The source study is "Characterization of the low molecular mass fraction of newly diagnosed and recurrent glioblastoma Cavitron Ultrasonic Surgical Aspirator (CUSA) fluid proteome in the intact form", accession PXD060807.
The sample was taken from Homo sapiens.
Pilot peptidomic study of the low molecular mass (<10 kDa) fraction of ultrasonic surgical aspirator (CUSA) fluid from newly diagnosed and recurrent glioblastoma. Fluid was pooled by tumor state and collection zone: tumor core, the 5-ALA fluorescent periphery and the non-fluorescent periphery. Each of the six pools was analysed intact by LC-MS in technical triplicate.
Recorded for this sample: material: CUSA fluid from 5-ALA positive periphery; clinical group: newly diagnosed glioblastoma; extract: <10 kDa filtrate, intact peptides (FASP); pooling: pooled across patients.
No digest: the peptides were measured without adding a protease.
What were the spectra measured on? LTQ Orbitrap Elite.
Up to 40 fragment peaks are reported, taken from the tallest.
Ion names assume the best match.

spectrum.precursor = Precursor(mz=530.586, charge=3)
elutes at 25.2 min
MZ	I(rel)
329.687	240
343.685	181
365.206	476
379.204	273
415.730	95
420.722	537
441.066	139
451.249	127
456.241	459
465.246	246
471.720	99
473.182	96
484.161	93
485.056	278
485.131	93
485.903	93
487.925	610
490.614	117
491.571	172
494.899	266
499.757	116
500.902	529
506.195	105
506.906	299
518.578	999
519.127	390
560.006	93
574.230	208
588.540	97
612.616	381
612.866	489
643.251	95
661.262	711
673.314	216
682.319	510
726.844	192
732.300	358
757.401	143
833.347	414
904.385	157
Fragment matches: 473.182 = y4+ | 574.230 = y5+ | 661.262 = y6+ | 732.300 = y7+ | 833.347 = y8+ | 904.385 = y9+ | 726.844 = y14++ | 343.685 = b6++ | 757.401 = b7+ | 379.204 = b7++ | 465.246 = b9++ | 682.319 = b13++ | 643.251 = y6-H2O+ | 420.722 = b8-H2O++ | 456.241 = b9-H2O++ | 499.757 = b10-H2O++ | 673.314 = b13-H2O++
Putative IDs: {"HGSKYLATASTMDHA": "confident, 99%"}
Mods: none | Molecular formula: C67H104N20O23S | Matched intensity: 44% | Bond coverage: 8 of 14 | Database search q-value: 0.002 | From protein: Myelin basic protein (MBP, P02686) | Species: Homo sapiens | Neutral mass: 1588.736 Da | Order not fixed by the main ion series: G2-L6, M12-D13, H14-A15